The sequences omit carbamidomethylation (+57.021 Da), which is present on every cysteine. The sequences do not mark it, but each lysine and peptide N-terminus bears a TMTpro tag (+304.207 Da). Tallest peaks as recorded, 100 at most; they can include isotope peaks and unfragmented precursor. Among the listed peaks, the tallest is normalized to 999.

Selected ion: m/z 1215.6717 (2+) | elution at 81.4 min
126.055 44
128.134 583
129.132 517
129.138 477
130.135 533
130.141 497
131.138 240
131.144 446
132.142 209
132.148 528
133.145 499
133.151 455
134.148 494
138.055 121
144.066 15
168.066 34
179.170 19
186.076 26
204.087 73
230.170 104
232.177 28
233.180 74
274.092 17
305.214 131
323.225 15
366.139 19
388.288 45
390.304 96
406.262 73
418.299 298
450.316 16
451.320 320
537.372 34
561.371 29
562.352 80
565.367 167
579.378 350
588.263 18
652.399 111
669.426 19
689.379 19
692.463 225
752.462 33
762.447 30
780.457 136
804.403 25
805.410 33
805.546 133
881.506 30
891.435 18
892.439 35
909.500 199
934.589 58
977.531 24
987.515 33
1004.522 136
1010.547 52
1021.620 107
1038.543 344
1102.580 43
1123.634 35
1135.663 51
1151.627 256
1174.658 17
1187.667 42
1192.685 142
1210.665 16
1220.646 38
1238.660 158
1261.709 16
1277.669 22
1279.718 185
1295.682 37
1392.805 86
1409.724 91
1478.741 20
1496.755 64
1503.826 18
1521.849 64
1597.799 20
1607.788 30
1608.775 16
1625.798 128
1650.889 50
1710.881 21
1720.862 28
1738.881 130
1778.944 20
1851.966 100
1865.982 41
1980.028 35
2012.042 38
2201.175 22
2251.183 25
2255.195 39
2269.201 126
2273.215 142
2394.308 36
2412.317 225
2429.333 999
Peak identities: 451.32 (y1) | 579.38 (y2) | 692.46 (y3) | 805.55 (y4) | 934.59 (y5) | 1021.62 (y6) | 1135.66 (y7) | 1192.69 (y8) | 1279.72 (y9) | 1392.81 (y10) | 1521.85 (y11) | 1650.89 (y12) | 1778.94 (y13) | 1865.98 (y14) | 418.30 (b1) | 565.37 (b2) | 652.40 (b3) | 780.46 (b4) | 909.50 (b5) | 1038.54 (b6) | 1151.63 (b7) | 1238.66 (b8) | 1295.68 (b9) | 1409.72 (b10) | 1496.76 (b11) | 1625.80 (b12) | 1738.88 (b13) | 1851.97 (b14) | 1980.03 (b15) | 561.37 (y2-H2O) | 562.35 (y2-NH3) | 1261.71 (y9-H2O) | 1503.83 (y11-H2O) | 762.45 (b4-H2O) | 1220.65 (b8-H2O) | 1277.67 (b9-H2O) | 1478.74 (b11-H2O) | 1607.79 (b12-H2O) | 1720.86 (b13-H2O) | 390.30 (a1) | 537.37 (a2) | 752.46 (a4) | 881.51 (a5) | 1010.55 (a6) | 1123.63 (a7) | 1210.67 (a8) | 1597.80 (a12) | 1710.88 (a13) | 305.21 (whole tag) | 128.13 (reporter ion) | 129.13 (reporter ion) | 129.14 (reporter ion) | 130.14 (reporter ion) | 130.14 (reporter ion) | 131.14 (reporter ion) | 131.14 (reporter ion) | 132.14 (reporter ion) | 132.15 (reporter ion) | 133.15 (reporter ion) | 133.15 (reporter ion) | 134.15 (reporter ion)
Shortlist: {"LFSQEELSGNSELIQK": 0.99}
PTMs: only the fixed ones; Molecular formula: C95[13C]14H178N22[15N]4O35; Error: -0.4 ppm; Share of listed intensity explained: 78%; Backbone bonds with an ion: 15 of 15; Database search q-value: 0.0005; From protein: Protein NDRG2 (Ndrg2, Q8VBU2); Taxon: Rattus norvegicus; Measured neutral mass: 2429.329 Da; Order not fixed by the main ion series: none

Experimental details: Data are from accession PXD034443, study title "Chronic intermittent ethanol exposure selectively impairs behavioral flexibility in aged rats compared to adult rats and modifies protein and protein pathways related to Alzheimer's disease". The material is from Rattus norvegicus. Experimental condition: material: hippocampus; time: aged (70 weeks old at start); tmt mix: ethanol gavage and water gavage rats; fraction: 3. Proteins were digested with trypsin. MS used: Q Exactive HF.